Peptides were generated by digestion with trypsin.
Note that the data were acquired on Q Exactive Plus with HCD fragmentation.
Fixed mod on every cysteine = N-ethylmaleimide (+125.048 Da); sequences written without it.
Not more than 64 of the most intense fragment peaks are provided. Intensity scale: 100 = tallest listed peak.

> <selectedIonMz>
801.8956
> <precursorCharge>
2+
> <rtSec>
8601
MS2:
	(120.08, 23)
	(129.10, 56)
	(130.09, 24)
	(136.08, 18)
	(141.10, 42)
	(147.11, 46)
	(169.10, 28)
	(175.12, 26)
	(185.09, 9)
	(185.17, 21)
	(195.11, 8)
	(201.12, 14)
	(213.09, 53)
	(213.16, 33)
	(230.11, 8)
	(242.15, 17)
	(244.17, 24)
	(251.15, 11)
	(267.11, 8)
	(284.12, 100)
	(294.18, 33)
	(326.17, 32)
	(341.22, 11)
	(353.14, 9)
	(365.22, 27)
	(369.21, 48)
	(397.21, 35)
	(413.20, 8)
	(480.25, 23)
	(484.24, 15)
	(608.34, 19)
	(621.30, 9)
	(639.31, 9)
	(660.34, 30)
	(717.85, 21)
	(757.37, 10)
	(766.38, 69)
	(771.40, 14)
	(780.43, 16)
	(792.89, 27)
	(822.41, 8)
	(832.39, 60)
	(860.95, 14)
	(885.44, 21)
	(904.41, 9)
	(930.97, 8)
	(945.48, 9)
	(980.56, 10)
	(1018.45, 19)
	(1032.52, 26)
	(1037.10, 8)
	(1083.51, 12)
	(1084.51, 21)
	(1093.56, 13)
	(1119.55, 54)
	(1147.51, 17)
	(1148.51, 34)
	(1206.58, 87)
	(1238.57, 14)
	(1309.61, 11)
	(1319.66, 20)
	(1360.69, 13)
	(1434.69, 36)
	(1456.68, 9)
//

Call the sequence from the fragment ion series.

Since the precursor at m/z 801.8956 has charge 2+, its neutral mass is 1601.777 Da.

y series, read from the C-terminus, starting from water plus a proton (19.018):
y1 147.11: +128.09 = K
y2 294.18: +147.07 = F
y3 365.22: +71.04 = A
y4 480.25: +115.03 = D
y5 608.34: +128.09 = K
y6 771.40: +163.06 = Y
y7 885.44: +114.04 = N
y8 1032.52: +147.08 = F
y9 1119.55: +87.03 = S
y10 1206.58: +87.03 = S
y11 1319.66: +113.08 = L/I
y12 1434.69: +115.03 = D
Going from the last y ion to the whole peptide (MH+): 168.09 = possibly A + P (order not shown)

b ladder (N-terminus first), start = proton (1.007):
b2 169.10: +168.09 = possibly A + P (order not shown)
b3 284.12: +115.02 = D
b4 397.21: +113.09 = L/I
b5 484.24: +87.03 = S
b ion 1238.57: +754.33 = unidentified residues
b ion 1309.61: +71.04 = A
b ion 1456.68: +147.07 = F
Spacing between the final b ion and MH+ minus water: 128.09 = K

So far the sequence reads (168.09 Da)DLSSFNYKDAFK, with masses in place of the unread parts. Each L may be isoleucine.

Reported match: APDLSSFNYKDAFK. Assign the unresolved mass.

Gap 168.09 -> AP (168.090)
Its calculated mass is 1601.773 Da, and the precursor gives 1601.777.

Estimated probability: 99%
Explained peaks: 147.11 (y1+), 294.18 (y2+), 365.22 (y3+), 480.25 (y4+), 608.34 (y5+), 771.40 (y6+), 885.44 (y7+), 1032.52 (y8+), 1119.55 (y9+), 1206.58 (y10+), 1319.66 (y11+), 660.34 (y11++), 1434.69 (y12+), 717.85 (y12++), 766.38 (y13++), 169.10 (b2+), 284.12 (b3+), 397.21 (b4+), 484.24 (b5+), 1238.57 (b11+), 1309.61 (b12+), 1456.68 (b13+), 129.10 (y1-H2O+), 130.09 (y1-NH3+), 757.37 (y13-H2O++), 141.10 (a2+), 369.21 (a4+), 792.89 (p-H2O++), 185.09 (internal-PD-CO), 201.12 (internal-LS), 213.09 (internal-PD), 326.17 (internal-PDL), 413.20 (internal-PDLS), 120.08 (imm. F), 136.08 (imm. Y)